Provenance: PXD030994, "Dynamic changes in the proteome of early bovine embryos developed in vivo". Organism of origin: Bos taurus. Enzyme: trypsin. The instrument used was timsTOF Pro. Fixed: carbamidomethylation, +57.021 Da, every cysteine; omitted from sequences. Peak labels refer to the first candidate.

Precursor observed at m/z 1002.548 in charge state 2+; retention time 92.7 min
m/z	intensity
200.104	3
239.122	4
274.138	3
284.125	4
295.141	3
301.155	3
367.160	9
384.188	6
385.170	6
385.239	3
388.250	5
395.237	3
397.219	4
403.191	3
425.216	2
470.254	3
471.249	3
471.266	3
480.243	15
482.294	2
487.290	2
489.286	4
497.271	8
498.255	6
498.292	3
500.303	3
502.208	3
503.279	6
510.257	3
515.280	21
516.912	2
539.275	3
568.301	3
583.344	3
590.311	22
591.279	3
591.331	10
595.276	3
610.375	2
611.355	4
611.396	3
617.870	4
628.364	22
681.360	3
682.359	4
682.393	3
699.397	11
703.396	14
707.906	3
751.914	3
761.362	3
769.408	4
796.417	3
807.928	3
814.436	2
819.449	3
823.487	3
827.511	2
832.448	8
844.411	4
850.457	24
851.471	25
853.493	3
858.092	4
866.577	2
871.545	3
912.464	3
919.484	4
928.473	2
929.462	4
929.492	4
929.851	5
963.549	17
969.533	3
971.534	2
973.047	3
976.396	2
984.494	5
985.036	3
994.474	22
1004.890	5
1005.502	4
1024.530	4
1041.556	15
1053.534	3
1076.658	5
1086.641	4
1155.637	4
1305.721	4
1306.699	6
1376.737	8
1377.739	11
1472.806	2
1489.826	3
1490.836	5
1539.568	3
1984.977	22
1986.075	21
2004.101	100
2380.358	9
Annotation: b2 (200.10) | internal ATT (274.14) | b3-17 (284.13) | b3 (301.16) | b4-18 (384.19) | b4-17 (385.17) | y3 (388.25) | b5-18 (497.27) | b5-17 (498.26) | y4 (503.28) | b5 (515.28) | y5 (590.31) | b6 (628.36) | b7 (699.40) | y6 (703.40) | b8-18 (796.42) | b8 (814.44) | y7-18 (832.45) | y7 (850.46) | b9 (928.47) | y8 (963.55) | b10-17 (1024.53) | b10 (1041.56) | y11 (1305.72) | y12 (1376.74) | y12 isotope (1377.74) | y13-17 (1472.81) | y13 (1489.83) | precursor (2004.10)
Leading candidate: QATTIIADNIIFLSDQIK
Reliability: high, 99%
Calculated mass: 2003.0939 Da
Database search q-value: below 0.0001
Source protein: Single-stranded DNA-binding protein, mitochondrial (SSBP1, Q32PB0)
Position in protein: 128-145
Observed mass: 2003.081 Da